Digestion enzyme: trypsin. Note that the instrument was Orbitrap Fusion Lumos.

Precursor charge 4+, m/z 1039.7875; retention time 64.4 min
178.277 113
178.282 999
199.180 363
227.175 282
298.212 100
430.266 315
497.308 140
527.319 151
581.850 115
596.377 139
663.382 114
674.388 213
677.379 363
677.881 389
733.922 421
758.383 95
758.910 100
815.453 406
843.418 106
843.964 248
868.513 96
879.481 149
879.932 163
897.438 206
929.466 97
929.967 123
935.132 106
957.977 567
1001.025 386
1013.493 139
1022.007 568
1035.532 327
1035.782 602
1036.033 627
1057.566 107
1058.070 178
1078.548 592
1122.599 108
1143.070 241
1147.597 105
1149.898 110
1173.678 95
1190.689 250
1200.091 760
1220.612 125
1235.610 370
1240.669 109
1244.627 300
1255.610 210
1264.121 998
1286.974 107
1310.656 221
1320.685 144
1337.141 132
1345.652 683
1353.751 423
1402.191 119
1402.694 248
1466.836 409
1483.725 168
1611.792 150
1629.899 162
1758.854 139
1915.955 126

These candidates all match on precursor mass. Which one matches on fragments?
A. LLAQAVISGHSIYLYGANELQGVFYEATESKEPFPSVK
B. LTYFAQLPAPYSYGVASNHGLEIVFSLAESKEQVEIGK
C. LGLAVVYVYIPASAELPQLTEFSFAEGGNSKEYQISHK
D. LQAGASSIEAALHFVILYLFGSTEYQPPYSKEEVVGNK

Select A (LLAQAVISGHSIYLYGANELQGVFYEATESKEPFPSVK).

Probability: 99%
Labelled peaks:
- a2, 199.180
- b2, 227.175
- b3, 298.212
- y4, 430.266
- b5, 497.308
- b6, 596.377
- y6, 674.388
- b13 2+, 677.379
- b13 2+ M+1, 677.881
- b14 2+, 733.922
- b15 2+, 815.453
- b16 2+, 843.964
- b17 2+, 879.481
- y15 2+, 879.932
- y24 3+, 897.438
- y16 2+, 929.466
- y16 2+ M+1, 929.967
- y25 3+, 935.132
- y17 2+, 957.977
- b19 2+, 1001.025
- y18-NH3 2+, 1013.493
- y18 2+, 1022.007
- p-NH3 4+, 1035.532
- p-NH3 4+ M+1, 1035.782
- p-NH3 4+ M+2, 1036.033
- b20 2+, 1057.566
- b20 2+ M+1, 1058.070
- y19 2+, 1078.548
- y20 2+, 1143.070
- y10, 1147.597
- y31 3+, 1149.898
- b12, 1190.689
- y21 2+, 1200.091
- y33 3+, 1220.612
- y22 2+, 1235.610
- y23-NH3 2+, 1255.610
- y23 2+, 1264.121
- y35 3+, 1286.974
- y36 3+, 1310.656
- y24-NH3 2+, 1337.141
- y24 2+, 1345.652
- b13, 1353.751
- y25 2+, 1402.191
- y25 2+ M+1, 1402.694
- b14, 1466.836
- y26 2+, 1483.725
- y14, 1611.792
- b15, 1629.899
- y15, 1758.854